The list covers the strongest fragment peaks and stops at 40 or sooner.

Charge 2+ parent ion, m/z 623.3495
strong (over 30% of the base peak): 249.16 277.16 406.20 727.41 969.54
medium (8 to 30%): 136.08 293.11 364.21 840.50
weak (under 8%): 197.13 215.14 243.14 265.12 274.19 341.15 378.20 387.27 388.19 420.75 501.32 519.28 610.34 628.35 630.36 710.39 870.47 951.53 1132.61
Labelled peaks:
- y2 +RV, 274.19
- y3 +I, 387.27
- y4 +N, 501.32
- y5 +E, 630.36
- y6 +P, 727.41
- y6^2, 364.21
- y7 +L, 840.50
- y7^2, 420.75
- y8 +E, 969.54
- y9 +Y, 1132.61
- b2 +LY, 277.16
- b3 +E, 406.20
- b4 +L, 519.28
- y6-NH3, 710.39
- y8-H2O, 951.53
- b3-H2O, 388.19
- a2, 249.16
- a3, 378.20
- int(EL-CO), 215.14
- int(EL), 243.14
- int(YE-CO), 265.12
- int(YE), 293.11
- int(PEN), 341.15
- int(PENIR), 610.34
- imm. Y, 136.08
Best hit: LYELPENIRV
How sure: very high
Modifications: none | Molecular formula: C57H92N14O17 | Calculated mass: 1244.6765 Da | Precursor mass error: +6.4 ppm | Share of listed intensity explained: 98% | Protein's organism: Homo sapiens | Measured neutral mass: 1244.684 Da | Order not fixed by the main ion series: R9-V10

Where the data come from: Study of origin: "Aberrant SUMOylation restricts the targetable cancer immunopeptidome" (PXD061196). The sample was obtained from Homo sapiens. Sample details: strain: Karpas-1106P; material: cells (cell line); health: primary mediastinal large B-cell lymphoma; extract: HLA class-I bound peptides (W6/32 immunopurification). Protease digestion: not performed. The peptide ions were fragmented by HCD; the mass spectrometer was Q Exactive.